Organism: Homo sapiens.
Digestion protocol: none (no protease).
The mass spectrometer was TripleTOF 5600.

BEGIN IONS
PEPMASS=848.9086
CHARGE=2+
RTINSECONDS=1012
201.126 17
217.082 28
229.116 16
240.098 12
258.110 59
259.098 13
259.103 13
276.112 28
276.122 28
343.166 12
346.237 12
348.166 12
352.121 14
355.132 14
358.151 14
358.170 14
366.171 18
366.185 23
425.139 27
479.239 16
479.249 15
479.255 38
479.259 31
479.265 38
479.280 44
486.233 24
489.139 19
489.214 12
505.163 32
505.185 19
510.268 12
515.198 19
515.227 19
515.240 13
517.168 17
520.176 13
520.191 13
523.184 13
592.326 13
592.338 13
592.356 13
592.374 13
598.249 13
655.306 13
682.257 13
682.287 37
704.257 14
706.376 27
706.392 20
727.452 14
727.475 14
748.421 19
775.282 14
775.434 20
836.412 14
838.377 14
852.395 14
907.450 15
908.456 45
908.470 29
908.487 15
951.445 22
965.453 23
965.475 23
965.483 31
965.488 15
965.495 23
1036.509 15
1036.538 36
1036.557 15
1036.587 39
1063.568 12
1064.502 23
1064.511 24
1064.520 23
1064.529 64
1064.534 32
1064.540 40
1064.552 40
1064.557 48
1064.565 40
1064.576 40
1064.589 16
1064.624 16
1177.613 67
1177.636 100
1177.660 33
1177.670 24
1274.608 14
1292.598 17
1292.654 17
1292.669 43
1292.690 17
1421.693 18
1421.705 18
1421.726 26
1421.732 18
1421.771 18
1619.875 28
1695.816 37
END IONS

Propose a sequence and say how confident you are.
ILHDINSDGVLDEQE
Confidence: 99%

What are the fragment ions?
1177.613 → b11+
258.110 → y2-H2O+
908.456 → b8+
1064.540 → b10+
1036.538 → a10+
479.259 → b4+
276.122 → y2+
965.475 → b9+
706.392 → b6+
1421.693 → b13+
1292.654 → b12+
592.338 → b5+
259.098 → y2-NH3+
520.191 → y4+